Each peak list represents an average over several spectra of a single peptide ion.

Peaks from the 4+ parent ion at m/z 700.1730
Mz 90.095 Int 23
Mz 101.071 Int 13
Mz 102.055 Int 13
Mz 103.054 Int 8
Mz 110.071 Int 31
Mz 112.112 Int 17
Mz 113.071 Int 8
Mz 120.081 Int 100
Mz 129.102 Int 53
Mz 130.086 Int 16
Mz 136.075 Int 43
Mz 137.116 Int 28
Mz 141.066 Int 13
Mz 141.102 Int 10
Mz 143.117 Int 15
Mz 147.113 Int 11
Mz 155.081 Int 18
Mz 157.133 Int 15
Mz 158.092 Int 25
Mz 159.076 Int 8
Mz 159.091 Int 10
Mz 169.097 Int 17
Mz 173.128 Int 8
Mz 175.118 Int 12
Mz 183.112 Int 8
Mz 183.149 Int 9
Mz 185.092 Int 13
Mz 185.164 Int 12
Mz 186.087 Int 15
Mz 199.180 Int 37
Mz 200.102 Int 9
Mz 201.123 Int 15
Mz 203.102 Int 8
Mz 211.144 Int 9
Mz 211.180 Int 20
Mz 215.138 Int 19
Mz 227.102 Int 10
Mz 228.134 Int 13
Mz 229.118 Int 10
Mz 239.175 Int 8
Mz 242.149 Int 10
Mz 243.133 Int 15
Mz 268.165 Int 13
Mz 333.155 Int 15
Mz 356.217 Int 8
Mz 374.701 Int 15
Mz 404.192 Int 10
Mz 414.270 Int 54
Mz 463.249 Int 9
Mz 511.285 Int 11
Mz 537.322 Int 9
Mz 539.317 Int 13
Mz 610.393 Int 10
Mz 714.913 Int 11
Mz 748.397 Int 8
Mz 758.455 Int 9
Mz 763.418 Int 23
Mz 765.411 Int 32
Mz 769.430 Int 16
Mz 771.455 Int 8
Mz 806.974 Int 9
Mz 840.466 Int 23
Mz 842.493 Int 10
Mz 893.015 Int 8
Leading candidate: NAFALKIPALLGILATHSLDKPVPGLK
Posterior probability: 90%
Theoretical neutral mass: 2796.6630 Da; Share of listed intensity explained: 34%; Species: Escherichia coli; Residues whose order the peaks leave open: N1-A2, L5-I7, P8-K21, P22-V23, P24-L26
Marked peaks:
* 147.113 = y1
* 414.270 = y4
* 610.393 = y6
* 186.087 = b2
* 333.155 = b3
* 404.192 = b4
* 758.455 = b7
* 129.102 = y1-H2O
* 130.086 = y1-NH3
* 158.092 = a2
* 268.165 = int(PGL)
* 110.071 = Imm-H
* 120.081 = Imm-F

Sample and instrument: Origin (species): Escherichia coli. The peptide ions were fragmented by HCD.